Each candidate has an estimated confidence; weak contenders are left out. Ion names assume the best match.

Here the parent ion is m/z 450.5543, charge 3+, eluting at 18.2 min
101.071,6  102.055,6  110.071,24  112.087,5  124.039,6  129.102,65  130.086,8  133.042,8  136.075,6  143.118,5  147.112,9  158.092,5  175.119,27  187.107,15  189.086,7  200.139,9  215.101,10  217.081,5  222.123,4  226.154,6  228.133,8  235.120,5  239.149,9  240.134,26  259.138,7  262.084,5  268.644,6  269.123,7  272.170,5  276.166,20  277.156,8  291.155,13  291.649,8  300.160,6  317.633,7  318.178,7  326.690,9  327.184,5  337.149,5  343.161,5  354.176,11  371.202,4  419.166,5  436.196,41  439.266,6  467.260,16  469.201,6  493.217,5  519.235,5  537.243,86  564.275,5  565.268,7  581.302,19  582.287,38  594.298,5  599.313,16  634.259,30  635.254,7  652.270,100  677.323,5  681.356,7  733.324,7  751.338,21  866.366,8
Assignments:
  175.119 y1
  276.166 y2
  436.196 y3
  537.243 y4
  269.123 y4++
  652.270 y5
  751.338 y6
  866.366 y7
  371.202 b3
  599.313 b5
  300.160 b5++
  158.092 y1-NH3
  259.138 y2-NH3
  419.166 y3-NH3
  519.235 y4-H2O
  634.259 y5-H2O
  317.633 y5-H2O++
  733.324 y6-H2O
  239.149 b2-H2O
  240.134 b2-NH3
  354.176 b3-NH3
  467.260 b4-NH3
  581.302 b5-H2O
  582.287 b5-NH3
  291.155 b5-H2O++
  291.649 b5-NH3++
  681.356 b6-NH3
  101.071 a1
  187.107 DV-CO internal
  189.086 DT-CO internal
  200.139 NL-CO internal
  215.101 DV internal
  217.081 DT internal
  228.133 NL internal
  262.084 TC[+57.0215] internal
  343.161 NLD internal
  112.087 imm(R-NH3)
  133.042 imm(C(cam))
ID: QKNLDVDTC[+57.0215]TR (confident)
Mods: carbamidomethylation on C9
Calculated monoisotopic mass: 1348.6405 Da
Error: +0.4 ppm
Explained intensity: 73%
Bond coverage: 8 of 10
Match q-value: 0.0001

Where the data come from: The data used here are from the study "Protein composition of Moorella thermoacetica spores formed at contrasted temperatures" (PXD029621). The sample derives from Moorella thermoacetica ATCC 39073. The study asks how sporulation temperature affects the structure and protein composition of Moorella thermoacetica spores. Spores were produced at the optimal (55 °C) or low-limit (45 °C) temperature, and total spore protein extracts were compared by label-free shotgun proteomics on three biological replicates per temperature. Conditions of this sample: strain: ATCC 39073; material: spores; treatment: sporulation at 55 °C; medium: meat liver agar; extract: total spore protein extract. The proteins underwent trypsin digestion. Which instrument and fragmentation? Exactive Plus and HCD.